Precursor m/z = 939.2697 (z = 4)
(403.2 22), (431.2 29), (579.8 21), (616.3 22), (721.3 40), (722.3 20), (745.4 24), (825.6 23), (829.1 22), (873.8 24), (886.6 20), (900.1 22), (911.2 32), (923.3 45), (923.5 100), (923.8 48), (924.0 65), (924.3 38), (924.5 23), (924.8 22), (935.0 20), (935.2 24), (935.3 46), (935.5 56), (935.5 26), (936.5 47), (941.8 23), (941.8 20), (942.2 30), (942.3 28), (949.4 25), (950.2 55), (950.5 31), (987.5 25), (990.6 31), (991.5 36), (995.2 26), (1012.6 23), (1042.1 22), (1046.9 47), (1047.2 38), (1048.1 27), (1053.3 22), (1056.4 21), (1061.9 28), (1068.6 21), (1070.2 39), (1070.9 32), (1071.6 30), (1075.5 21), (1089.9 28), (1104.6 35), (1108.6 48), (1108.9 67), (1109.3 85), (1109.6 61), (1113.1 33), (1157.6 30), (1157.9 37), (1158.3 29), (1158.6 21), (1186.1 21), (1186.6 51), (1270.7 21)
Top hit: IGLFGGAGVGKTVLIM[Oxidation]ELINNIAKAHGGVSVFGGVGER
Confidence in the match: high
Monoisotopic mass: 3753.0400 Da; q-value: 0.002; Protein: ATP synthase subunit beta, chloroplastic (atpB, P31476); Location: 157-194; Precursor neutral mass: 3753.050 Da; Stretches of unproven order: I1-F4, G8-V9, G10-V13, M16-L18, I19-V29, S30-V31, F32-R38
Fragment matches: 1108.9 y34(3+), 950.2 b29(3+), 1186.6 y23(2+), 721.3 y7, 1047.2 y31(3+), 991.5 y20(2+), 1070.9 y32(3+), 1157.6 b13, 431.2 b4, 1089.9 y33(3+), 995.2 y29(3+), 616.3 b7, 403.2 a4, 829.1 y24(3+), 1270.7 b14, 722.3 y7+i

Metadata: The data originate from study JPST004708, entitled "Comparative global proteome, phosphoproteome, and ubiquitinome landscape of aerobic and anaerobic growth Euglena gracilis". The sample is from Euglena gracilis. Proteins were proteolysed with trypsin. Fragment masses are of low resolution, good to about 0.5 m/z.